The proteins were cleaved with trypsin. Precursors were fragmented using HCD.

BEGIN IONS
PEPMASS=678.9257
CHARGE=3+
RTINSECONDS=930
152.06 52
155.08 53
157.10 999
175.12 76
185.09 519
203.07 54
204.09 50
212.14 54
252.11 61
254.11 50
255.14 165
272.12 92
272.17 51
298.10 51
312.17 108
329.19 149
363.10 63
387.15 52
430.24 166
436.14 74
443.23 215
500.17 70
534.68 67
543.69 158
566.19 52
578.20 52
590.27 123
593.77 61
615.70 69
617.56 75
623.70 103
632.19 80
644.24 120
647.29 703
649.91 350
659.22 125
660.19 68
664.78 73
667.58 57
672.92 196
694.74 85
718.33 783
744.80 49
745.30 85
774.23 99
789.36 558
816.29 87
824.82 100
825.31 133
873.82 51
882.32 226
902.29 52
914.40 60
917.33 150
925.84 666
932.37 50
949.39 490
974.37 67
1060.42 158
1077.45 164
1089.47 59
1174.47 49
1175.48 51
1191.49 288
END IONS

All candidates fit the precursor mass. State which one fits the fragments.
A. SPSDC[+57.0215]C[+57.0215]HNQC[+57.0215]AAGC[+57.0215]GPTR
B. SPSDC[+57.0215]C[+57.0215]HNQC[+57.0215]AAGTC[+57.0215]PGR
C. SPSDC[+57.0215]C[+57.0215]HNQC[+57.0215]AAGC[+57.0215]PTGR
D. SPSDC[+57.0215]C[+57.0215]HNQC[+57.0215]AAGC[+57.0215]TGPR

D, namely SPSDC[+57.0215]C[+57.0215]HNQC[+57.0215]AAGC[+57.0215]TGPR. Count of matched b and y ions: 22 for A, 22 for B, 22 for C and 24 for D.

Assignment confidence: 99%
Marked peaks: internal-GP (155.08), a2 (157.10), y1 (175.12), b2 (185.09), internal-SD (203.07), internal-HN (252.11), b3-H2O (254.11), y2-NH3 (255.14), b3 (272.12), y2 (272.17), internal-C[+57.0215]H (298.10), y3-NH3 (312.17), y3 (329.19), internal-SDC[+57.0215] (363.10), b4 (387.15), y4 (430.24), b9-H2O 2+ (534.68), b9 2+ (543.69), y5 (590.27), y16 3+ (617.56), b10 2+ (623.70), y6 (647.29), y17 3+ (649.91), b11 2+ (659.22), y12 2+ (664.78), precursor-H2O 3+ (672.92), b12 2+ (694.74), y7 (718.33), y13 2+ (744.80), y13 2+ M+1 (745.30), y8 (789.36), y14-NH3 2+ (816.29), y14 2+ (824.82), y14 2+ M+1 (825.31), y15-NH3 2+ (873.82), y15 2+ (882.32), y16-NH3 2+ (917.33), y16 2+ (925.84), y9-NH3 (932.37), y9 (949.39), y17 2+ (974.37), y10-NH3 (1060.42), y10 (1077.45), y11-NH3 (1174.47), y11-NH3 M+1 (1175.48), y11 (1191.49)